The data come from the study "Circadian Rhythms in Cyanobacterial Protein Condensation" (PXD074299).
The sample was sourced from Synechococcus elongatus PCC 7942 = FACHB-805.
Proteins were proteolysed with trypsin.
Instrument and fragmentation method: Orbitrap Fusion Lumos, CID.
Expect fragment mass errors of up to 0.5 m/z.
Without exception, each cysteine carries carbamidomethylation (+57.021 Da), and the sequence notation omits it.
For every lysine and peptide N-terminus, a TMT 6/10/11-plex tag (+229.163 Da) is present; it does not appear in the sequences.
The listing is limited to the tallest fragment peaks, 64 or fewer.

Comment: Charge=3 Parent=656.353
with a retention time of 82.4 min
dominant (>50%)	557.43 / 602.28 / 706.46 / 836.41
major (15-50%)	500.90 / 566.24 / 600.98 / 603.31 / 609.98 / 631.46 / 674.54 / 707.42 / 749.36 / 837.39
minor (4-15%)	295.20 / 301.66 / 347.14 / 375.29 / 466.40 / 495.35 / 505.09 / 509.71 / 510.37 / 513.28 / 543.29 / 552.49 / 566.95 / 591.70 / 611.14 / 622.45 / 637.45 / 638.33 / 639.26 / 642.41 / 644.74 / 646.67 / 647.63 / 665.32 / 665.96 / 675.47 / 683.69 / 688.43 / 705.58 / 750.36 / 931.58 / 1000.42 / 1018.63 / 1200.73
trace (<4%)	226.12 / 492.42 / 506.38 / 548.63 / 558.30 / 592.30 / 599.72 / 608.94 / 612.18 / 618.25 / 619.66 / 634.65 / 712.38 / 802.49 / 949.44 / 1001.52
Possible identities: {"YLSIPQSISFPSAN(+0.98)GR": "90%"}
Modifications: deamidation on N14
Calculated monoisotopic mass: 1966.0363 Da
Bond coverage: 8 of 15
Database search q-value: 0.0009
Observed mass: 1966.037 Da
Assignments: 301.66 [y6++] | 347.14 [y3] | 375.29 [y7++] | 506.38 [b2] | 509.71 [y10-H2O++ or b7++] | 557.43 [b8-H2O++] | 566.24 [b8++] | 600.98 [b9-H2O++] | 602.28 [y6] | 603.31 [y6 13C] | 609.98 [b9++] | 622.45 [y12-H2O++] | 631.46 [y12++] | 674.54 [b10-H2O++] | 706.46 [b4] | 707.42 [b4 13C] | 749.36 [y7] | 750.36 [y7 13C] | 836.41 [y8] | 837.39 [y8 13C] | 931.58 [b6] | 949.44 [y9] | 1000.42 [b7-H2O] | 1018.63 [b7] | 1200.73 [b9-H2O]